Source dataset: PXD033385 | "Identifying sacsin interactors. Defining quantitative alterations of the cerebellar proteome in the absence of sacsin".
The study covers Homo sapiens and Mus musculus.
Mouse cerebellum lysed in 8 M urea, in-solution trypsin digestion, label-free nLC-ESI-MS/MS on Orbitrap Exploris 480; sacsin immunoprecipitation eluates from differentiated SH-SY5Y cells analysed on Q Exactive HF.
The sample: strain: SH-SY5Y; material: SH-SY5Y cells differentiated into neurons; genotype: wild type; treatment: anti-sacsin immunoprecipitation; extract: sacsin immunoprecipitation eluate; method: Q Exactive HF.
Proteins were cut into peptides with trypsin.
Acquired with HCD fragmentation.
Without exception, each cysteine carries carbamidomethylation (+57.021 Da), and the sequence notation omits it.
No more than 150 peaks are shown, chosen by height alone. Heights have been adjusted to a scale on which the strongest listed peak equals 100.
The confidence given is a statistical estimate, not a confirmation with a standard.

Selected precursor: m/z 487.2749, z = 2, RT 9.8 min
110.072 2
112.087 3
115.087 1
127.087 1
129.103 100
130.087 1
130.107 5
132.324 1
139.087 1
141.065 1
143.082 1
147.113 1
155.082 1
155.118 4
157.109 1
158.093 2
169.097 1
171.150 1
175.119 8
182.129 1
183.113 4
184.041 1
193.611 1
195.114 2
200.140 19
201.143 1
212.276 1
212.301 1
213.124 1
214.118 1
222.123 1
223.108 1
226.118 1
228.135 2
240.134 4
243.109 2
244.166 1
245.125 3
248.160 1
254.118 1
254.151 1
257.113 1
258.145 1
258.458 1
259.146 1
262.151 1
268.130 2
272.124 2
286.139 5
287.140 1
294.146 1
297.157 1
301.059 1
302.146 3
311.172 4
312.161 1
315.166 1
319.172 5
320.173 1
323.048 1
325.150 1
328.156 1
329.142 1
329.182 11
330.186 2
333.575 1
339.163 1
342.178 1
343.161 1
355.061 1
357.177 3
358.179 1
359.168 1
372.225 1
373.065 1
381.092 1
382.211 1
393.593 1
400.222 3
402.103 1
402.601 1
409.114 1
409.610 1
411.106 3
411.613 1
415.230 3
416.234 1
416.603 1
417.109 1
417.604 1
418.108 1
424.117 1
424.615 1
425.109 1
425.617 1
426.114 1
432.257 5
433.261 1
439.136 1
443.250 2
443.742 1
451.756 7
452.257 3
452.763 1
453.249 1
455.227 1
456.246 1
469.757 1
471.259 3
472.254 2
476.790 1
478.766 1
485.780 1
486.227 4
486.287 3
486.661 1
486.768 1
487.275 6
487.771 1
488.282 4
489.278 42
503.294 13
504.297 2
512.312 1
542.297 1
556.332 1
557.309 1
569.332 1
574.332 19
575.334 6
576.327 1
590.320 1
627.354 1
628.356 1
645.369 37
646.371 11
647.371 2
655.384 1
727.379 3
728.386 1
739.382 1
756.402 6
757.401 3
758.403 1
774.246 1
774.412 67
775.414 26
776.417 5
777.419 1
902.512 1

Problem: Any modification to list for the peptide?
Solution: No, none to report.

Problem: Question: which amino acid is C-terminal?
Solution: Arginine, R.

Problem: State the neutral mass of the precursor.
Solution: 972.535 Da, found by subtracting 1.00728 from the m/z and multiplying the difference by 2.

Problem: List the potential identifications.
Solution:
  AKEAAALGSR (99%)

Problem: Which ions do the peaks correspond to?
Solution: 175.12 y1 +R, 262.15 y2 +S, 319.17 y3 +G, 432.26 y4 +L, 503.29 y5 +A, 574.33 y6 +A, 645.37 y7 +A, 774.41 y8 +E, 902.51 y9 +K, 451.76 y9²⁺, 200.14 b2 +AK, 329.18 b3 +E, 400.22 b4 +A, 471.26 b5 +A, 542.30 b6 +A, 655.38 b7 +L, 157.11 y1-H2O, 158.09 y1-NH3, 245.13 y2-NH3, 302.15 y3-NH3, 415.23 y4-NH3, 557.31 y6-NH3, 627.35 y7-H2O, 756.40 y8-H2O, 182.13 b2-H2O, 183.11 b2-NH3, 311.17 b3-H2O, 382.21 b4-H2O, 453.25 b5-H2O, 372.23 a4, 478.77 parent-NH3²⁺, 487.28 parent²⁺, 115.09 internal AA-CO, 143.08 internal AA, 214.12 internal AAA, 240.13 internal KE-H2O, 258.15 internal KE, 272.12 internal EAA, 343.16 internal EAAA, 112.09 immonium R-NH3, 201.14 b2 iso1, 320.17 y3 iso1, 330.19 b3 iso1, 416.23 y4-NH3 iso1, 433.26 y4 iso1, 452.26 y9²⁺ iso1, 452.76 y9²⁺ iso2, 504.30 y5 iso1, 575.33 y6 iso1, 646.37 y7 iso1, 647.37 y7 iso2, 757.40 y8-H2O iso1, 758.40 y8-H2O iso2, 775.41 y8 iso1, 776.42 y8 iso2, 777.42 y8 iso3

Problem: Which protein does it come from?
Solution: V-type proton ATPase subunit G 1 (ATP6V1G1, O75348, Homo sapiens), residues 57 to 66.

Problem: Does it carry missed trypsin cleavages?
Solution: Cleavage was missed after K2, for a total of 1.

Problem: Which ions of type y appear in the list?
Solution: y1, y2, y3, y4, y5, y6, y7, y8 and y9.

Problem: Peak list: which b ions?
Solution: b2, b3, b4, b5, b6 and b7.